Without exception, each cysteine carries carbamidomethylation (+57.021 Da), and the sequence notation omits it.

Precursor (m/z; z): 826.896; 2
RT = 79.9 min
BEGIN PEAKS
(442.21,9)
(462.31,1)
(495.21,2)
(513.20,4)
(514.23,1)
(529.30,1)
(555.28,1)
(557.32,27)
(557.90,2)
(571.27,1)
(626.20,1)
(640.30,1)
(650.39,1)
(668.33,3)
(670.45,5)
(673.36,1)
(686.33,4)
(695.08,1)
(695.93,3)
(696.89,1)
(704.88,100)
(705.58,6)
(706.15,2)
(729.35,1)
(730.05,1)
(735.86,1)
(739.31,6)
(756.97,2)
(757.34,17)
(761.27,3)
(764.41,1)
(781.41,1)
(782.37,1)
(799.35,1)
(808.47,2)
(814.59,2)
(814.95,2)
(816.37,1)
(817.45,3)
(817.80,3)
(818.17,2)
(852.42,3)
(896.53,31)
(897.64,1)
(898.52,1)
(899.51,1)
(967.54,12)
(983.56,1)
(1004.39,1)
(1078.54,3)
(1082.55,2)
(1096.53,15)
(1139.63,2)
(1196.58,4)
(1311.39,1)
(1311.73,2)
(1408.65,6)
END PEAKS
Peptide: MLPDGGDAPELPEGVR, almost certain
Modifications: none | Molecular formula: C70H113N19O25S | Intensity explained: 80% | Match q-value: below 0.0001 | Species: Prymnesium parvum | Order not shown by the fragments: P3-D4, G6-D7, P9-E10, P12-R16
Ion assignments: 442.21 = y4-H2O; 557.32 = y5; 668.33 = b7-H2O; 670.45 = y6; 686.33 = b7; 695.93 = y14-H2O^2; 704.88 = y14^2; 739.31 = b8-H2O; 757.34 = b8; 761.27 = y15^2; 818.17 = precursor-H2O^2; 896.53 = y8; 897.64 = y8+i; 967.54 = y9; 1078.54 = b11-H2O; 1096.53 = b11; 1139.63 = y11; 1196.58 = y12; 1408.65 = y14

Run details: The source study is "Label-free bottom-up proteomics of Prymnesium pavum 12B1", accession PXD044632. Source organism: Prymnesium parvum. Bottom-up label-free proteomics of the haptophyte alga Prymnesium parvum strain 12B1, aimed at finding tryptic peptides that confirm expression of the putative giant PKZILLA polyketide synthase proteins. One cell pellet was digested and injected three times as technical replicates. Experimental condition: strain: 12B1; material: lyophilized cell pellet; extract: tryptic peptides (urea/SDS lysate). Enzyme: trypsin. These are CID spectra acquired on Orbitrap Fusion. Fragment masses are of low resolution, good to about 0.5 m/z.